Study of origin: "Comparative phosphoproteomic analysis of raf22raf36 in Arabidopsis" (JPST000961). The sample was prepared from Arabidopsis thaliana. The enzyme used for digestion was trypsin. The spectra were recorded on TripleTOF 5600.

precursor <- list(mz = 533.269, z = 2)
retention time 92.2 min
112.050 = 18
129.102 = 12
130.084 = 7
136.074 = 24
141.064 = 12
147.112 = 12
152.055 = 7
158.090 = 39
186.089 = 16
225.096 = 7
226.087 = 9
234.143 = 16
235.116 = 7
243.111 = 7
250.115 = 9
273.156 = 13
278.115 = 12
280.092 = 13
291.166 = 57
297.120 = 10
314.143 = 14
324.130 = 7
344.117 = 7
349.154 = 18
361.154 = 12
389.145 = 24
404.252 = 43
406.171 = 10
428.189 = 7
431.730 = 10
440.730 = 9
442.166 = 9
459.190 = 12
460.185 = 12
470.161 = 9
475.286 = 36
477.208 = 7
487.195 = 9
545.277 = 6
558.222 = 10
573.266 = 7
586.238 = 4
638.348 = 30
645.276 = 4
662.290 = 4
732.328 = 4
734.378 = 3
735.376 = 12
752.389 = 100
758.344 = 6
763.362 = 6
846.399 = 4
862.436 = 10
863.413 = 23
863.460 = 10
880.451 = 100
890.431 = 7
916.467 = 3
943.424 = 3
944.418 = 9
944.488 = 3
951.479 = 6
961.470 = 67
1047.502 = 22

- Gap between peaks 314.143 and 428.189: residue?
  Measured gap 114.046 versus residue mass 114.043: a match to asparagine (N).

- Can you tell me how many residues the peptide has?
  Residue count: 10.

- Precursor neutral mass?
  Result 1064.523 Da; calc: (m/z − 1.00728) × 2.

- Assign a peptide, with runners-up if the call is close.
  NAQNYAIGSK
Est. probability: 99%

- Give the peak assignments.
  129.102: y1-H2O, 130.084: y1-NH3, 136.074: imm. Y, 147.112: y1, 158.090: a2, 186.089: b2, 234.143: y2, 273.156: y3-H2O, 278.115: internal NY, 291.166: y3, 297.120: b3-NH3, 314.143: b3, 404.252: y4, 406.171: internal QNY, 428.189: b4, 431.730: y8-H2O^2, 440.730: y8^2, 475.286: y5, 477.208: internal AQNY, 638.348: y6, 662.290: b6, 734.378: y7-H2O, 735.376: y7-NH3, 752.389: y7, 758.344: b7-NH3, 862.436: y8-H2O, 863.413: y8-NH3, 880.451: y8, 951.479: y9

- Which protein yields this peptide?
  Beta-glucosidase 23 (BGLU23, Q9SR37), residues 376 to 385 (shared; other genes: 2).

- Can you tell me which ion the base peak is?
  The peak at m/z 752.389 belongs to y7, i.e. the last 7 residues (NYAIGSK), charge 1+.

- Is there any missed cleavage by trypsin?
  Zero missed sites.

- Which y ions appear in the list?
  y1, y2, y3, y4, y5, y6, y7, y8 and y9.